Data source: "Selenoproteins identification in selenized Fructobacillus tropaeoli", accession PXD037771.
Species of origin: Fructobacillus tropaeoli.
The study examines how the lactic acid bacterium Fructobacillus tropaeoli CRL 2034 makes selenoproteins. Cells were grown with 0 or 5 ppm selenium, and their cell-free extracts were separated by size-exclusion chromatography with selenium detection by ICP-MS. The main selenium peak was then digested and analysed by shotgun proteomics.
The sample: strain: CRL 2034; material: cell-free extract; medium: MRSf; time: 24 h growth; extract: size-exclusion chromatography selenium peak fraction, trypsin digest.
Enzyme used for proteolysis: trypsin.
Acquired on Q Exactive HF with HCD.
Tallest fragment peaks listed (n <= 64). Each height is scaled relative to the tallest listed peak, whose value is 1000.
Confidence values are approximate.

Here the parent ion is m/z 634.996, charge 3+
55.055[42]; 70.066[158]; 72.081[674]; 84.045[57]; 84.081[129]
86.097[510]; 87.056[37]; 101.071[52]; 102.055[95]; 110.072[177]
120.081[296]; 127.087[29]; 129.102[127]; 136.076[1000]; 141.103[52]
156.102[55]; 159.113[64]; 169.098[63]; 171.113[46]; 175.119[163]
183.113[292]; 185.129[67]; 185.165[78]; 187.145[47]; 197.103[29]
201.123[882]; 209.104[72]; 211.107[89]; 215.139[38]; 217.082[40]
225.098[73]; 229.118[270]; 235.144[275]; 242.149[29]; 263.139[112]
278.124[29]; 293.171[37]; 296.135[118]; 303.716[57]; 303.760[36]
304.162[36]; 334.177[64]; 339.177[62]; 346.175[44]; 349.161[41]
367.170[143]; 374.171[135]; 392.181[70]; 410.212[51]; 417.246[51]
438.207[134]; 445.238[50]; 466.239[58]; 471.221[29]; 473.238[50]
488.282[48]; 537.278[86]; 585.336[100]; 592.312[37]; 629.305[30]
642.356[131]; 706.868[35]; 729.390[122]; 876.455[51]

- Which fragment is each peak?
  - imm Y, 136.076
- a2, 201.123
- imm V, 72.081
- imm L/I, 86.097
- imm F, 120.081
- int(VY-28), 235.144
- b2, 229.118
- imm H, 110.072
- y1, 175.119
- imm P, 70.066
- int(AASH), 367.170
- b3-18, 374.171
- y6, 642.356
- y7, 729.390
- int(ASH), 296.135
- int(VY), 263.139
- y5, 585.336
- a1, 102.055
- b2-18, 211.107
- int(SH), 225.098
- int(HA), 209.104
- b3, 392.181
- int(AL), 185.129
- int(YVA), 334.177
- int(PA), 169.098
- imm E-18, 84.045
- int(PA-28), 141.103
- y8, 876.455
- y3, 417.246
- b4-18, 473.238
- y4, 488.282
- int(VA), 171.113
- y11^2+, 592.312
- y5^2+, 293.171
- y2, 304.162
- y14^2+, 706.868
- int(VAA), 242.149
- int(SH-28), 197.103
- int(ASH-18), 278.124

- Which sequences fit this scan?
  EVYVAASHAVFSGPALER (secure)

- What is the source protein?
  Ribose-phosphate pyrophosphokinase (prsA, A0A3F3HGJ3), residues 248 to 265.

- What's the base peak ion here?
  Assignment for m/z 136.076: imm Y, i.e. the immonium ion of tyrosine.

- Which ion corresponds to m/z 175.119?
  m/z 175.119 = y1; the last residue (R), charge 1+.